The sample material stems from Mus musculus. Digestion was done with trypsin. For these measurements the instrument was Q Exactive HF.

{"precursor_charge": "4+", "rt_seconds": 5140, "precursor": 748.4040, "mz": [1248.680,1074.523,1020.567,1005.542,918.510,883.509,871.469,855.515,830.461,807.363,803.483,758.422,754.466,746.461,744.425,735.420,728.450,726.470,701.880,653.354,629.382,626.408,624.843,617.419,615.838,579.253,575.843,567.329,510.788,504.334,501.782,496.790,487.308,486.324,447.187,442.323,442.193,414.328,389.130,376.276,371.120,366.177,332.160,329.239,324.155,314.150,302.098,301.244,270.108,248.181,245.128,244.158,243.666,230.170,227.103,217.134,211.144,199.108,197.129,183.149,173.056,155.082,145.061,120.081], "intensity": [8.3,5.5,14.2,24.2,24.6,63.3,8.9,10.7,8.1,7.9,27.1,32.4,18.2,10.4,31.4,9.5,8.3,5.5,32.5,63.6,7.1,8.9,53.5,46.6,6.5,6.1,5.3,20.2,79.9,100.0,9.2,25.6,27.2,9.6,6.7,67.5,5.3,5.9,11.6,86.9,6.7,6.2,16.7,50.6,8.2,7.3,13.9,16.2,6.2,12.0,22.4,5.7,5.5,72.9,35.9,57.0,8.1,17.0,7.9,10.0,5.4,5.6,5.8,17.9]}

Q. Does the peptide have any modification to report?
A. Yes, it carries a TMT 6/10/11-plex tag on the N-terminus, deamidation on N18 and a TMT 6/10/11-plex tag on K23.

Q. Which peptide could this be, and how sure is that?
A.
1. (+229.16)-VIPSQEHLDGPLPEPFSN(+0.98)GEIQK(+229.16) (confidence 99%)

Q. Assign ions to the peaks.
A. 120.081 imm. F | 145.061 internal DG-CO | 155.082 internal GP | 173.056 internal DG | 183.149 internal IP-CO | 199.108 internal PE-CO | 211.144 internal IP | 217.134 internal PF-CO | 227.103 internal PE | 230.170 tag ion | 244.158 y2-NH3 2+ | 245.128 internal PF | 270.108 internal DGP | 301.244 a1 | 302.098 internal N(+0.98)GE | 314.150 internal PFS-H2O | 324.155 internal PEP | 329.239 b1 | 332.160 internal PFS | 366.177 internal HLD | 376.276 y1 | 389.130 internal SN(+0.98)GE | 414.328 a2 | 442.193 internal PSQE | 442.323 b2 | 447.187 internal PFSN(+0.98) | 486.324 y2-H2O | 487.308 y2-NH3 | 501.782 b7-H2O 2+ | 504.334 y2 | 510.788 b7 2+ | 567.329 b8 2+ | 579.253 internal PSQEH | 615.838 b9-H2O 2+ | 617.419 y3 | 624.843 b9 2+ | 626.408 b4 | 653.354 b10 2+ | 701.880 b11 2+ | 726.470 a5 | 728.450 y4-H2O | 746.461 y4 | 754.466 b5 | 758.422 b12 2+ | 803.483 y5 | 855.515 a6 | 871.469 b14 2+ | 883.509 b6 | 918.510 y6 | 1005.542 y7 | 1020.567 b7 | 1248.680 b9

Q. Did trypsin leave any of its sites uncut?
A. It has none.

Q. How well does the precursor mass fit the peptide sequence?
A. Compared with the calculated m/z (748.4023), the error amounts to +2.2 ppm.